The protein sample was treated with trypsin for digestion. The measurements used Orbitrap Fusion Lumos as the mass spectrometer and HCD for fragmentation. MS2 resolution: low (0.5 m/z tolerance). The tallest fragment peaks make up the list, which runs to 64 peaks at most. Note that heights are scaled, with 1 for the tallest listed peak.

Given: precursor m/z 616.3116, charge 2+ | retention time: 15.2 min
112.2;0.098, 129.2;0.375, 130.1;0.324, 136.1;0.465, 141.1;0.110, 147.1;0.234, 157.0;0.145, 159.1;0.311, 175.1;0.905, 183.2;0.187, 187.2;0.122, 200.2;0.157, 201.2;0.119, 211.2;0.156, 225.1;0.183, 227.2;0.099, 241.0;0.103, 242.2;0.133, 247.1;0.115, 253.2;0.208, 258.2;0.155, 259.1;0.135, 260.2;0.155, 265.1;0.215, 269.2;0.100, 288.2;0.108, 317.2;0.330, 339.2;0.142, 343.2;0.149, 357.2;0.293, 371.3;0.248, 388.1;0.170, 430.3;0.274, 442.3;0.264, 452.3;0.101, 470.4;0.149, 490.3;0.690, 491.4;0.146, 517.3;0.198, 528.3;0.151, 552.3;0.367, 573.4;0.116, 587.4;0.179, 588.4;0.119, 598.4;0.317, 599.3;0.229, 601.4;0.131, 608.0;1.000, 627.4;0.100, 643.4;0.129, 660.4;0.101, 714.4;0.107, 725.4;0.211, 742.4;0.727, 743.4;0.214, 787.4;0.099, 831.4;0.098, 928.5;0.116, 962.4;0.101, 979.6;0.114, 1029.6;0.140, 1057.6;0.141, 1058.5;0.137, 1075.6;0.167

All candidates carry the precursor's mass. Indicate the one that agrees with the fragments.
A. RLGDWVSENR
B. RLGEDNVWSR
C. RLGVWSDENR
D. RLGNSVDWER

Option D: RLGNSVDWER. Matches among the b and y ions: 5 for A, 5 for B, 4 for C and 10 for D.

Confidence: 99%
Fragment assignments: 129.2 [a1], 157.0 [y1-H2O], 159.1 [imm W], 175.1 [y1], 242.2 [a2], 253.2 [b2-NH3], 490.3 [y3], 491.4 [y3 M+1], 528.3 [b5], 627.4 [b6], 725.4 [b7-NH3], 742.4 [b7], 743.4 [b7 M+1], 928.5 [b8], 962.4 [y8], 1057.6 [b9], 1075.6 [y9]